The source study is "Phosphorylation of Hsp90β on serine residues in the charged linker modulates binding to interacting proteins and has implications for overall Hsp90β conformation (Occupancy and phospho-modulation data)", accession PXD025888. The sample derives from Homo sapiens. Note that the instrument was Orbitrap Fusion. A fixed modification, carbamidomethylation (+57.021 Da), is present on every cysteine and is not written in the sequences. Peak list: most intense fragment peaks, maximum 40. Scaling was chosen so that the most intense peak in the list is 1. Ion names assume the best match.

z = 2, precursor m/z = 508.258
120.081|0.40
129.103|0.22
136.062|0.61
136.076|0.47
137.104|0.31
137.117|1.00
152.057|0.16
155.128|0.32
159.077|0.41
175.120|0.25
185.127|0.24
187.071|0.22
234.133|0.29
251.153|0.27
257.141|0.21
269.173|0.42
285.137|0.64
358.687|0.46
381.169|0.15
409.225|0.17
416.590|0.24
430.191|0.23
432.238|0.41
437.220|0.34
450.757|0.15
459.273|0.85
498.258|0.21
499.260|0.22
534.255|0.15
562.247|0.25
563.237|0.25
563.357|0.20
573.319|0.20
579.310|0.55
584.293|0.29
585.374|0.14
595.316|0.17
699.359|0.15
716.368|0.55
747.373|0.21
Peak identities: 155.128 = y1; 269.173 = y2; 432.238 = y3; 579.310 = y4; 716.368 = y5; 358.687 = y5 2+; 450.757 = y7 2+; 187.071 = b2; 437.220 = b4; 584.293 = b5; 137.117 = y1-H2O; 699.359 = y5-NH3; 159.077 = a2; 409.225 = a4; 499.260 = precursor-H2O 2+; 185.127 = internal AI; 251.153 = internal IH; 257.141 = internal HF-CO; 285.137 = internal HF; 562.247 = internal HFYN; 120.081 = imm(F); 136.076 = imm(Y)
Possible sequences:
1. DAIHFYNK[Label:13C(6)15N(2)] (99%)
PTMs: a heavy SILAC label on K8
Monoisotopic mass: 1014.5014 Da
Share of listed intensity explained: 63%
Observed mass: 1014.501 Da
Residues whose order the peaks leave open: none